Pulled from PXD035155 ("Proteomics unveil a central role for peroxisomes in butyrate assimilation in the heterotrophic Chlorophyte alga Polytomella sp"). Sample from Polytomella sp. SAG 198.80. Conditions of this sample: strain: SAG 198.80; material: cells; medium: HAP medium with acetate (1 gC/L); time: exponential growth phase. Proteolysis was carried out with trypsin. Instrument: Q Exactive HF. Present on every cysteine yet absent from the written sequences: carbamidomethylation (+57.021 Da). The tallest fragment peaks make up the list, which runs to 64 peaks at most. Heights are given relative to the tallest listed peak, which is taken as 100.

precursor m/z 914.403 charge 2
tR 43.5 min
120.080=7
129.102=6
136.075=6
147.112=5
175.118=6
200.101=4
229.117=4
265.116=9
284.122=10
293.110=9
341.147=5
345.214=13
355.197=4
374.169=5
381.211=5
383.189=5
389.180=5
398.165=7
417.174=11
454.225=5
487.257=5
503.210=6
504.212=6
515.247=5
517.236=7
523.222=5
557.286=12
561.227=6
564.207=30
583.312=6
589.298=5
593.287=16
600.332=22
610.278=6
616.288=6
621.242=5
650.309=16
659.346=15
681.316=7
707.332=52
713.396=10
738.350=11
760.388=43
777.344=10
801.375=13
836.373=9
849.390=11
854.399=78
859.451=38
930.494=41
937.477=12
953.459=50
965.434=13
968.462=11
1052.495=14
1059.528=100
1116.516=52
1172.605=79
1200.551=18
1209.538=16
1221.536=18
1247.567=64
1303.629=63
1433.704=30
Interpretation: QASFM(ox)MYVFGGPDAYK, firm, 99%
Chemical formula: C84H118N18O24S2; Monoisotopic mass: 1826.8008 Da; Explained intensity: 36%; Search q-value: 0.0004; From protein: Group 1 truncated hemoglobin (PPAR00522_LOCUS21162, A0A7S0VKG0); Position in protein: 71-86; Residues the ladder does not order: Q1-A2, S3-M5, P12-D13, A14-Y15
Fragment annotation: immonium F at 120.080 | y1-H2O at 129.102 | immonium Y at 136.075 | y1 at 147.112 | b2 at 200.101 | internal PDA at 284.122 | y3 at 381.211 | b4-NH3 at 417.174 | b5-CH4SO at 517.236 | b5-NH3 at 564.207 | y5 at 593.287 | y6 at 650.309 | y7 at 707.332 | y8 at 854.399 | y9 at 953.459 | y10 at 1116.516 | y11 at 1247.567